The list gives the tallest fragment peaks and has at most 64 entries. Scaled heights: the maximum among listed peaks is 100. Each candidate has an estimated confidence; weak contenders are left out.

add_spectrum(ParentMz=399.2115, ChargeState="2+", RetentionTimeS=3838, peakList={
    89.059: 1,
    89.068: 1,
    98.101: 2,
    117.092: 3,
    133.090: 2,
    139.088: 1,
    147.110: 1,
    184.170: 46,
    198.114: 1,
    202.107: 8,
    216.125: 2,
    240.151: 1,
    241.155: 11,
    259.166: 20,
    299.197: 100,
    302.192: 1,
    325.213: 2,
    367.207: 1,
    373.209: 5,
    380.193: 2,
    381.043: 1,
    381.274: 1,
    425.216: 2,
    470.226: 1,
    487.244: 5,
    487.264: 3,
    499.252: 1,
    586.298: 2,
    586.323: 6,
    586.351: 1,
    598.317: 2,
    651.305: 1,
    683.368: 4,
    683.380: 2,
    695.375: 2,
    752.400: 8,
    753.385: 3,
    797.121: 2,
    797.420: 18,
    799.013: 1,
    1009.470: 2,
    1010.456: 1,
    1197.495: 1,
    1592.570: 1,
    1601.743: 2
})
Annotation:
  147.110 y1
  373.209 y3
  425.216 b4
  470.226 y4-NH3
  487.244 y4
  586.323 y5
  651.305 b6
  683.368 y6
Best hit: (cam)-GPVNPEK
How sure: tentative, 40%

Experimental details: Recorded for this sample: organism: Helicobacter pylori. The proteins underwent trypsin digestion.